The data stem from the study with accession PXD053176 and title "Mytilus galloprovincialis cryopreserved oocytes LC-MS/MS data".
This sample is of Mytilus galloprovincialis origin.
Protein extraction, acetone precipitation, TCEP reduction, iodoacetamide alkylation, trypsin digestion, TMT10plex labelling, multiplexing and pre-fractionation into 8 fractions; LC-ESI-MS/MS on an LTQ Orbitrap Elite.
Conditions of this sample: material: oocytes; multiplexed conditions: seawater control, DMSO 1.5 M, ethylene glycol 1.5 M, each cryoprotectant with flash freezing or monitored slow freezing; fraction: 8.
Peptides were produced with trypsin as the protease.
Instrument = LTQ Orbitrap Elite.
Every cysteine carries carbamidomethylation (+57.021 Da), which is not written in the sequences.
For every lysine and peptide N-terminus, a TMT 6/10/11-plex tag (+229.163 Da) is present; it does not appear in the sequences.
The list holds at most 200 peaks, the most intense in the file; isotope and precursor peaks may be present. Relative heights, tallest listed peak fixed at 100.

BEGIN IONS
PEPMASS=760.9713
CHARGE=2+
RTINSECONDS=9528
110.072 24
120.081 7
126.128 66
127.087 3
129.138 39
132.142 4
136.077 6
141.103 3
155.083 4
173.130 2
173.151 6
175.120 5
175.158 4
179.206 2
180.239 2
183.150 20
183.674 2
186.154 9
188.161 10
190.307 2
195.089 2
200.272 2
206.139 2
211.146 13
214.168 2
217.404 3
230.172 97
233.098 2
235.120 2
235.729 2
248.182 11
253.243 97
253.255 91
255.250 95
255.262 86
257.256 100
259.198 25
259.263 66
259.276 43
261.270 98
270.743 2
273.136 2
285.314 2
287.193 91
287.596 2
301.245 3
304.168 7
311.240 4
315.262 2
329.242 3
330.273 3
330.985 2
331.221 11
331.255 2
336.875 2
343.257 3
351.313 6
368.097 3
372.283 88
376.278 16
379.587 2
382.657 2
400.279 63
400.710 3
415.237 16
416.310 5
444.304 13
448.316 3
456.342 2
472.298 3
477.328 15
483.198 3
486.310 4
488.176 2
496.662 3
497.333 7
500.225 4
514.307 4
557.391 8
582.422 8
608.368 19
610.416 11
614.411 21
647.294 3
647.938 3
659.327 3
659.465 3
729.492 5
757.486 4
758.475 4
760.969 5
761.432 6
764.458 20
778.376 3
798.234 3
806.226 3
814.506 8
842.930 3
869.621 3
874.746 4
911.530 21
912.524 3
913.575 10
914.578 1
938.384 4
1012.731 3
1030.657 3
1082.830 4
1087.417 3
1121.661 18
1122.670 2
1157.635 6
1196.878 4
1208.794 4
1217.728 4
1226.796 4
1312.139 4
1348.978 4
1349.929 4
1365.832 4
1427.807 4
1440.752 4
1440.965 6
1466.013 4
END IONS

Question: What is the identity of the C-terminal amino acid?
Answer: Residue: lysine (K).

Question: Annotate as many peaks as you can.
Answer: y1 +K 376.28 | y2 +T 477.33 | y3 +M 608.37 | y5 +GV 764.46 | y6 +F 911.53 | y8 +PI 1121.66 | b1 +G 287.19 | b2 +I 400.28 | b3 +P 497.33 | b4 +I 610.42 | b5 +F 757.49 | b6 +G 814.51 | b7 +V 913.58 | y9-NH3 1217.73 | a1 259.20 | a2 372.28 | a4 582.42 | a5 729.49 | precursor^2+ 760.97 | internal FGV 304.17 | internal PIFG 415.24 | internal PIFGV 514.31 | immonium F 120.08 | cleaved tag 230.17 | reporter ion 126.13 | reporter ion 129.14 | b7 M+1 914.58 | y8 M+1 1122.67

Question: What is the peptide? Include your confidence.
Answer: GIPIFGVMTK
Posterior probability: 0.99

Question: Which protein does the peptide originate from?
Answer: Uncharacterized protein (MGAL_10B006005, A0A8B6CRP4), residues 214 to 223 (shared; other genes: 1).

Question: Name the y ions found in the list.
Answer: y1, y2, y3, y5, y6 and y8.

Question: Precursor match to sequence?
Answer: Theoretical m/z = 760.9674, thus error = +5.2 ppm.

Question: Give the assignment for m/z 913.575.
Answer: m/z 913.575 represents b7, namely the first 7 residues (GIPIFGV), charge 1+.